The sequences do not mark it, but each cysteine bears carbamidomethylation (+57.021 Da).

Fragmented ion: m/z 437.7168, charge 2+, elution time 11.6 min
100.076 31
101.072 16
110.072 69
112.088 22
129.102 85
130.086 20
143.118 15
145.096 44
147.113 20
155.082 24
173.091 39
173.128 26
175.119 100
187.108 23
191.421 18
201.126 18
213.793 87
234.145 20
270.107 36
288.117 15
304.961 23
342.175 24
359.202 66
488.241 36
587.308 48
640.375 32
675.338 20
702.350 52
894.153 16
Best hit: ATDVEPSR, 0.99
Mods: none
Calculated mass: 873.4192 Da
Error: -0.2 ppm
Matched intensity: 49%
Cleavages seen: 5 of 7
Protein match: UPF0353 protein Rv1481 (Rv1481, P9WFJ7)
Residues: 111-118
Taxon: Mycobacterium tuberculosis
Observed mass: 873.419 Da
Marked peaks: 175.119 y1; 359.202 y3; 702.350 y6; 587.308 y5; 145.096 a2; 173.091 b2; 270.107 b3-H2O; 488.241 y4; 155.082 b2-H2O; 342.175 y3-NH3; 112.088 R-NH3 immonium; 288.117 b3

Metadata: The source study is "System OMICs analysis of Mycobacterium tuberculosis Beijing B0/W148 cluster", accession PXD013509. Species of origin: Mycobacterium tuberculosis. The proteins underwent trypsin digestion. Acquisition was done on Q Exactive.